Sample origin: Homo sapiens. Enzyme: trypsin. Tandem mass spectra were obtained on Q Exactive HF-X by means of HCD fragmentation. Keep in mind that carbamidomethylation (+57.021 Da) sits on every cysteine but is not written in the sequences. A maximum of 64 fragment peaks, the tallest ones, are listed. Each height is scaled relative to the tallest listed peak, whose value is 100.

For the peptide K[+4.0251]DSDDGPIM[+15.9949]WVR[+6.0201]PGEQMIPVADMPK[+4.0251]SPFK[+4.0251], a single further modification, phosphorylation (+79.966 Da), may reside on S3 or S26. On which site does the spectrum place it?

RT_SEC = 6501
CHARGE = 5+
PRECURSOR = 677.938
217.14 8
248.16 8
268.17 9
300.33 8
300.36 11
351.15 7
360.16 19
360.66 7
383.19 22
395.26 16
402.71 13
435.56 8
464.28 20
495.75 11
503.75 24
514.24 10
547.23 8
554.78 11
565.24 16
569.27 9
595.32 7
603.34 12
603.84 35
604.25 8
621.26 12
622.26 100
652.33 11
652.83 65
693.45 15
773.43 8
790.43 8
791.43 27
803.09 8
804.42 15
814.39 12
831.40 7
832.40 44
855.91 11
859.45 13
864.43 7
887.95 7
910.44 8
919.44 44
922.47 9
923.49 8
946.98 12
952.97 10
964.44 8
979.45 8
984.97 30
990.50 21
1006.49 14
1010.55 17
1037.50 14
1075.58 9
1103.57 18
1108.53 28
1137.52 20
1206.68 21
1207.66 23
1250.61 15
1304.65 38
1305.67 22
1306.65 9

The modification lies on S26, hence K[+4.0251]DSDDGPIM[+15.9949]WVR[+6.0201]PGEQMIPVADMPK[+4.0251]S[+79.9663]PFK[+4.0251]. The ion evidence from b6 at 622.26, y11^2 at 652.83 and b16^2 at 919.44 matches a modified S26 and not a modification on S3.

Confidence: 95%
Assignments: 248.16: b2, 268.17: int(GPI), 351.15: b7-H2O^2, 360.16: b7^2, 383.19: int(DGPI), 395.26: y3, 435.56: y11^3, 464.28: y4-H3PO4, 514.24: int(PVADM), 547.23: b5-H2O, 554.78: y9^2, 565.24: b5, 603.84: y11-H3PO4^2, 604.25: b6-H2O, 622.26: b6, 652.83: y11^2, 693.45: y6-H3PO4, 773.43: y6-H2O, 791.43: y6, 803.09: y20^3, 814.39: b8-H2O, 832.40: b8, 910.44: b16-H2O^2, 919.44: b16^2, 922.47: y7, 979.45: b9, 984.97: b17^2, 1010.55: y9-H3PO4, 1037.50: y8, 1108.53: y9, 1206.68: y11-H3PO4, 1304.65: y11